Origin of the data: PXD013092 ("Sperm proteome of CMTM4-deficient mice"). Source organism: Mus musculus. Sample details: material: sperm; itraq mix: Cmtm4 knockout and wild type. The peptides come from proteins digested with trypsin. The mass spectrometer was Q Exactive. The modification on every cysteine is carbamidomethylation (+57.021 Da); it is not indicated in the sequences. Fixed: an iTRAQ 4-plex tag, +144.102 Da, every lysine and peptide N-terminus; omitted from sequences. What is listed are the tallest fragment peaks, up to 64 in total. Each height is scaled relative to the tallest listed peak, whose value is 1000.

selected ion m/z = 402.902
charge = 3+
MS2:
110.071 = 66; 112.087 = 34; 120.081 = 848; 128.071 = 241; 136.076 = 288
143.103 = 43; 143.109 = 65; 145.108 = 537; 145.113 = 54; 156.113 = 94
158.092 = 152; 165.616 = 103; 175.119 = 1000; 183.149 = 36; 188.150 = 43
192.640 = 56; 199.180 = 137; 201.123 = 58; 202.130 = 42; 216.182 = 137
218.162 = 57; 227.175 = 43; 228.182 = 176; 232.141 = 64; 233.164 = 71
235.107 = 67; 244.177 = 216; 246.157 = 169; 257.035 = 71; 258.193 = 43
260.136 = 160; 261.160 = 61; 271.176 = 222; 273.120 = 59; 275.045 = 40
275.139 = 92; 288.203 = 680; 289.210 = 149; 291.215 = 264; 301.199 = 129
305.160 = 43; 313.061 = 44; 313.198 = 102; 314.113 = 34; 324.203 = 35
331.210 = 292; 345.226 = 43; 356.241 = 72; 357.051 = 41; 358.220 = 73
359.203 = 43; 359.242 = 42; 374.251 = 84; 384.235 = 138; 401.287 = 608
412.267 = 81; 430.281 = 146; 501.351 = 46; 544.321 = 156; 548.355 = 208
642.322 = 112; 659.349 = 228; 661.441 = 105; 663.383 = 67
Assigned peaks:
- 112.087: imm R-NH3
- 120.081: imm F
- 145.108: cleaved tag
- 158.092: y1-NH3
- 175.119: y1
- 199.180: II-CO internal
- 216.182: a1
- 227.175: II internal
- 233.164: FI-CO internal
- 244.177: b1
- 261.160: FI internal
- 271.176: y2-NH3
- 288.203: y2
- 313.198: b2-H2O
- 331.210: b2
- 401.287: y3
- 412.267: b3-H2O
- 430.281: b3
- 544.321: b4
- 548.355: y4
- 642.322: b5-NH3
- 659.349: b5
- 663.383: y5
Top hit: VSVNDFIIR, 0.99
Modifications: only the fixed ones
Explained intensity: 63%
Bonds covered: 8 of 8
Protein: Pyruvate dehydrogenase protein X component, mitochondrial (Pdhx, Q8BKZ9)
Observed mass: 1205.684 Da
Order not fixed by the main ion series: none